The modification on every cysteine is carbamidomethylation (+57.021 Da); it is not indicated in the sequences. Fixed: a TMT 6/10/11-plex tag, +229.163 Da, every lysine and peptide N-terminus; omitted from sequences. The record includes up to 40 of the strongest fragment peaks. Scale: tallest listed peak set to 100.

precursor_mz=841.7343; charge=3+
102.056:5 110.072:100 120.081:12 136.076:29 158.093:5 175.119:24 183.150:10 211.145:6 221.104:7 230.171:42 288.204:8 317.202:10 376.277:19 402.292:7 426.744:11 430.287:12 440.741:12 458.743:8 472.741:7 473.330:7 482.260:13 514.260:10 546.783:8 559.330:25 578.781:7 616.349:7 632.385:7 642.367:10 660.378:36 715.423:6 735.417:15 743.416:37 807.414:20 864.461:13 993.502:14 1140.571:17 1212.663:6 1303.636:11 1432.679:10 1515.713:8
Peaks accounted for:
y1 +R	175.12
y2 +L	288.20
y6	735.42
y7 +E	864.46
y8 +E	993.50
y9 +F	1140.57
y10 +Y	1303.64
y11 +E	1432.68
b1 +S	317.20
b2 +I	430.29
b3 +E	559.33
b4 +T	660.38
b5 +M(+15.99)	807.41
b6^2 +H	472.74
y1-NH3	158.09
y12-CH4SO	1515.71
b4-H2O	642.37
b5-CH4SO	743.42
a2	402.29
a4	632.39
imm(E)	102.06
imm(H)	110.07
imm(F)	120.08
imm(Y)	136.08
cleaved tag	230.17
What it could be: {"SIETM(+15.99)HM(+15.99)EYFEEAVNYLR": "confident"}
Molecular formula: C108[13C]4H168N25[15N]O36S2
Calculated monoisotopic mass: 2522.1661 Da
Error: +5.9 ppm
Explained intensity: 78%
Cleavages seen: 14 of 17
Source protein: Acyl-coenzyme A thioesterase 2, mitochondrial (Acot2, Q9QYR9)
Precursor neutral mass: 2522.181 Da

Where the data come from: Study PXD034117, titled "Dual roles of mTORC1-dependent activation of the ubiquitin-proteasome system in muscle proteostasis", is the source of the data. Sample organism: Mus musculus. Conditions of this sample: material: skeletal muscle. The digest was prepared with trypsin. Analysis was carried out on Q Exactive HF.